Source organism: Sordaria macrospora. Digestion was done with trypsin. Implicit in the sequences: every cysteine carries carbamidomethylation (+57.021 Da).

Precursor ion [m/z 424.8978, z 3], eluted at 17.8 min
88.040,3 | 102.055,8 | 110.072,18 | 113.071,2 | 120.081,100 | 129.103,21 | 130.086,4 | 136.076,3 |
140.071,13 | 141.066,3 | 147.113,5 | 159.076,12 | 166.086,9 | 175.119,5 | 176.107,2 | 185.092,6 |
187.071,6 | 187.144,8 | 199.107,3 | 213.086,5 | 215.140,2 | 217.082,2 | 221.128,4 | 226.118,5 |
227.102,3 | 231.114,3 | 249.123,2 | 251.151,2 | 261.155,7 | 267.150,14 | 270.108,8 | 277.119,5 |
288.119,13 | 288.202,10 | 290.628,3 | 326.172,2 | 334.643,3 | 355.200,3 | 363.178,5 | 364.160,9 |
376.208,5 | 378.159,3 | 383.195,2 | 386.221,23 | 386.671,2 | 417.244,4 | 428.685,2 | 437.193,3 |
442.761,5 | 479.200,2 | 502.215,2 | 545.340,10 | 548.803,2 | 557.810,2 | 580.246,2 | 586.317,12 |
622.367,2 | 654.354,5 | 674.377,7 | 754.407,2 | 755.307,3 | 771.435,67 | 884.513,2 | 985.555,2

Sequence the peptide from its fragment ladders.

For the precursor at m/z 424.8978 in charge state 3+, the neutral mass is 1271.672 Da.

The y ions, taken from the C-terminus, build up from water plus a proton (19.018):
y1 175.119: +156.101 = R
y2 288.202: +113.083 = L/I
y3 417.244: +129.042 = E
y4 545.340: +128.096 = K
y5 674.377: +129.037 = E
y6 771.435: +97.058 = P
y7 884.513: +113.078 = L/I
y8 985.555: +101.042 = T
The whole peptide (MH+) lies 287.12 above the last y ion, matching a gap consistent with M + R, or T + W

b series, read from the N-terminus, starting from a proton (1.007):
b2 159.076: +158.069 = a gap consistent with A + S, or G + T
b3 288.119: +129.043 = E

Together the steps give <158.069>ETLPEKELR, with each open stretch written as its mass. Mass does not tell L from I, so L stands for either.

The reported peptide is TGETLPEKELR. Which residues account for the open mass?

TG weighs 158.069, for the gap of 158.069.
Calculated mass 1271.672 Da; observed 1271.672 Da.

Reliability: 99%
Fragment matches: 102.055 imm(E) | 141.066 b2-18 | 159.076 b2 | 175.119 y1 | 270.108 b3-18 | 288.119 b3 | 288.202 y2 | 355.200 int PEK | 386.221 y6(2+) | 417.244 y3 | 442.761 y7(2+) | 545.340 y4 | 548.803 y9-18(2+) | 557.810 y9(2+) | 586.317 y10(2+) | 674.377 y5 | 754.407 y6-17 | 771.435 y6 | 884.513 y7 | 985.555 y8